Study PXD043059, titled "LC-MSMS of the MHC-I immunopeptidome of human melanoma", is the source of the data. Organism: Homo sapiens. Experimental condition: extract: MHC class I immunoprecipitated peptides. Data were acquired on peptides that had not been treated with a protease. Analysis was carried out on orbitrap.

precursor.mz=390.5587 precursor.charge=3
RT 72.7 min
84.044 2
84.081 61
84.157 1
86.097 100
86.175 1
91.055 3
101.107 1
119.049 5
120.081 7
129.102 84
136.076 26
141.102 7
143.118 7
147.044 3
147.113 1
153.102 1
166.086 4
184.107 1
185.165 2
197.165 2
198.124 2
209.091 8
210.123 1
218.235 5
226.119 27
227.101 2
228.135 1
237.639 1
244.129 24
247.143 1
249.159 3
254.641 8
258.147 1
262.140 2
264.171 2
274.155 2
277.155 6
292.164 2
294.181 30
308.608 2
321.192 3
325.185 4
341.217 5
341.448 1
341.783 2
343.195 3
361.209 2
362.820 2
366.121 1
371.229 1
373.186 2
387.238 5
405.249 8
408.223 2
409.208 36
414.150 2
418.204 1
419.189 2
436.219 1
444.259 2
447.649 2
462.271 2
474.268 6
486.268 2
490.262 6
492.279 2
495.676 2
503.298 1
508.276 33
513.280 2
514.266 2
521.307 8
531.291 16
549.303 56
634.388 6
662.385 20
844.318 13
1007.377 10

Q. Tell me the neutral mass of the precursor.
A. 1168.654 Da. Working: subtract the proton mass 1.00728 from the m/z, then multiply by 3.

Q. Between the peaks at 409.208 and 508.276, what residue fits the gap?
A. For a gap of 99.068, the match is valine (V), with residue mass 99.068.

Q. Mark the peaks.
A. y1 = 166.086, y2 = 294.181, y3 = 409.208, y4 = 508.276, y4++ = 254.641, b2 = 292.164, b3 = 405.249, b4 = 492.279, b5 = 549.303, b6 = 662.385, y2-NH3 = 277.155, y4-H2O = 490.262, b2-H2O = 274.155, b3-H2O = 387.238, b4-H2O = 474.268, b4-H2O++ = 237.639, b5-H2O = 531.291, a1 = 101.107, a2 = 264.171, a5 = 521.307, a6 = 634.388, int DK = 244.129, int LSG = 258.147, int VDK = 343.195, int LSGL = 371.229, imm(K-NH3) = 84.081, imm(L/I) = 86.097, imm(F) = 120.081, imm(Y) = 136.076

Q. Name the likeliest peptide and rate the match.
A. {"KYLSGLVDKF": 0.99}

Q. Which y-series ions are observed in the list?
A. y1, y2, y3 and y4.

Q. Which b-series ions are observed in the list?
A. b2, b3, b4, b5 and b6.

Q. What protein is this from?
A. Phosphatidylinositol 4-kinase alpha (PI4KA, P42356), residues 988 to 997.